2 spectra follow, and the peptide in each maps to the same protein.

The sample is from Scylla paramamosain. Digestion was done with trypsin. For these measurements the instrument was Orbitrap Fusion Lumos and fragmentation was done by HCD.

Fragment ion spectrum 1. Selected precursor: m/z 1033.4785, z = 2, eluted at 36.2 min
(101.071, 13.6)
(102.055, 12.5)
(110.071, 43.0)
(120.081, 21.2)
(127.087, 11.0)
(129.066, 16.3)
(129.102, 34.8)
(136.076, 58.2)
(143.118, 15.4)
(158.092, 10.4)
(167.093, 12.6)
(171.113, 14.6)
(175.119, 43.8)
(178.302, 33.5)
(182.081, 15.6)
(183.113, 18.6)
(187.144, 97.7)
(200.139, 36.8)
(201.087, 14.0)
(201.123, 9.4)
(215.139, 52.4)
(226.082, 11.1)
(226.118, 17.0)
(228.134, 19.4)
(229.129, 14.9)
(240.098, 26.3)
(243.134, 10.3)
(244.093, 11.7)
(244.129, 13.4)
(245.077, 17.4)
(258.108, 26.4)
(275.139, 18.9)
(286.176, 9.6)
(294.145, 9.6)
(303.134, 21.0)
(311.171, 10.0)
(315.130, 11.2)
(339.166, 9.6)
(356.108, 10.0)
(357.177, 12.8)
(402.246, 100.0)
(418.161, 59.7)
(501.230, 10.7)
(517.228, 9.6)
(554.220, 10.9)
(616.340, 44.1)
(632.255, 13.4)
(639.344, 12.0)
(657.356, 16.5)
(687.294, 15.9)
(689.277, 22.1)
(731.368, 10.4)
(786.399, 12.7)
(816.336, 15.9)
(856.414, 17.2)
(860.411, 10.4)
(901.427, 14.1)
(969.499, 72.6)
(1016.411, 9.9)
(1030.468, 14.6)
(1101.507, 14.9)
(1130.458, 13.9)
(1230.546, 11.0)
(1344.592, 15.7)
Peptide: TLADKQEDEAENIEQVAY
Match probability: 99%
Other possibilities: none in contention
Labelled peaks:
(101.071, 13.6) = immonium Q
(102.055, 12.5) = immonium E
(110.071, 43.0) = ?
(120.081, 21.2) = ?
(127.087, 11.0) = ?
(129.066, 16.3) = ?
(129.102, 34.8) = ?
(136.076, 58.2) = immonium Y
(143.118, 15.4) = ?
(158.092, 10.4) = ?
(167.093, 12.6) = ?
(171.113, 14.6) = ?
(175.119, 43.8) = ?
(178.302, 33.5) = ?
(182.081, 15.6) = y1
(183.113, 18.6) = ?
(187.144, 97.7) = a2
(200.139, 36.8) = ?
(201.087, 14.0) = ?
(201.123, 9.4) = ?
(215.139, 52.4) = b2
(226.082, 11.1) = ?
(226.118, 17.0) = ?
(228.134, 19.4) = ?
(229.129, 14.9) = ?
(240.098, 26.3) = ?
(243.134, 10.3) = ?
(244.093, 11.7) = ?
(244.129, 13.4) = ?
(245.077, 17.4) = ?
(258.108, 26.4) = ?
(275.139, 18.9) = ?
(286.176, 9.6) = b3
(294.145, 9.6) = ?
(303.134, 21.0) = ?
(311.171, 10.0) = ?
(315.130, 11.2) = AEN internal
(339.166, 9.6) = ENI-H2O internal
(356.108, 10.0) = ?
(357.177, 12.8) = ENI internal
(402.246, 100.0) = ?
(418.161, 59.7) = ?
(501.230, 10.7) = DKQE internal
(517.228, 9.6) = ?
(554.220, 10.9) = ?
(616.340, 44.1) = ?
(632.255, 13.4) = ?
(639.344, 12.0) = b6-H2O
(657.356, 16.5) = b6
(687.294, 15.9) = ?
(689.277, 22.1) = ?
(731.368, 10.4) = ?
(786.399, 12.7) = b7
(816.336, 15.9) = ?
(856.414, 17.2) = ?
(860.411, 10.4) = ?
(901.427, 14.1) = b8
(969.499, 72.6) = ?
(1016.411, 9.9) = ?
(1030.468, 14.6) = b9
(1101.507, 14.9) = b10
(1130.458, 13.9) = ?
(1230.546, 11.0) = b11
(1344.592, 15.7) = b12

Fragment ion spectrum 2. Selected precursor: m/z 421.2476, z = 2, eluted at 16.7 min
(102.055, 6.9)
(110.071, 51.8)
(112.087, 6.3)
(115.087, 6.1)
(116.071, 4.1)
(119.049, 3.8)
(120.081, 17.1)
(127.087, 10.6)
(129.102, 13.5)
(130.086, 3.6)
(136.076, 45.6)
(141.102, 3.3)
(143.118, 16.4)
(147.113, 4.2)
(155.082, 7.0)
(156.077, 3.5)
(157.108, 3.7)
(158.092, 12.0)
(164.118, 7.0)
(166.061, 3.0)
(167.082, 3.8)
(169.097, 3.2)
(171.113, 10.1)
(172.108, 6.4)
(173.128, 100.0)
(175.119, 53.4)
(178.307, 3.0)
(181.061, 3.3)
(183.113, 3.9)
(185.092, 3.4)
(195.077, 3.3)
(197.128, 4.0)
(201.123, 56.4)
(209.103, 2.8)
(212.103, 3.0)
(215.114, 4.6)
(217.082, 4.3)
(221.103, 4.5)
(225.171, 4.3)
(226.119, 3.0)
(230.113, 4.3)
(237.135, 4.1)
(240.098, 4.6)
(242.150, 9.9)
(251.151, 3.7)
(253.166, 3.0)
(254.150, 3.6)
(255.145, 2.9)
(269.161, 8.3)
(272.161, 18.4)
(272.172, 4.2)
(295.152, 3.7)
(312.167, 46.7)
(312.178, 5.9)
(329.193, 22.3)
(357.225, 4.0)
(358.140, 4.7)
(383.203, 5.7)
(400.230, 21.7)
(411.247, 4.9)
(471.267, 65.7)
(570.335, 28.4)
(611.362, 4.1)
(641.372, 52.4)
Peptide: SLAVAAPGR
Match probability: 99%
Other possibilities: none in contention
Labelled peaks:
(102.055, 6.9) = ?
(110.071, 51.8) = ?
(112.087, 6.3) = immonium R-NH3
(115.087, 6.1) = ?
(116.071, 4.1) = ?
(119.049, 3.8) = ?
(120.081, 17.1) = ?
(127.087, 10.6) = PG-CO internal
(129.102, 13.5) = ?
(130.086, 3.6) = ?
(136.076, 45.6) = ?
(141.102, 3.3) = AP-CO internal
(143.118, 16.4) = AV-CO internal
(147.113, 4.2) = ?
(155.082, 7.0) = PG internal
(156.077, 3.5) = ?
(157.108, 3.7) = y1-H2O
(158.092, 12.0) = y1-NH3
(164.118, 7.0) = ?
(166.061, 3.0) = ?
(167.082, 3.8) = ?
(169.097, 3.2) = AP internal
(171.113, 10.1) = AV internal
(172.108, 6.4) = ?
(173.128, 100.0) = a2
(175.119, 53.4) = y1
(178.307, 3.0) = ?
(181.061, 3.3) = ?
(183.113, 3.9) = b2-H2O
(185.092, 3.4) = ?
(195.077, 3.3) = ?
(197.128, 4.0) = ?
(201.123, 56.4) = b2
(209.103, 2.8) = ?
(212.103, 3.0) = ?
(215.114, 4.6) = y2-NH3
(217.082, 4.3) = ?
(221.103, 4.5) = ?
(225.171, 4.3) = ?
(226.119, 3.0) = APG internal
(230.113, 4.3) = ?
(237.135, 4.1) = ?
(240.098, 4.6) = ?
(242.150, 9.9) = AVA internal
(251.151, 3.7) = ?
(253.166, 3.0) = ?
(254.150, 3.6) = b3-H2O
(255.145, 2.9) = ?
(269.161, 8.3) = ?
(272.161, 18.4) = b3
(272.172, 4.2) = ?
(295.152, 3.7) = ?
(312.167, 46.7) = y3-NH3
(312.178, 5.9) = ?
(329.193, 22.3) = y3
(357.225, 4.0) = ?
(358.140, 4.7) = ?
(383.203, 5.7) = y4-NH3
(400.230, 21.7) = y4
(411.247, 4.9) = ?
(471.267, 65.7) = y5
(570.335, 28.4) = y6
(611.362, 4.1) = ?
(641.372, 52.4) = y7

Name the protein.
Laminin subunit gamma-1 (O3P69_006102, A0AAW0U5X4).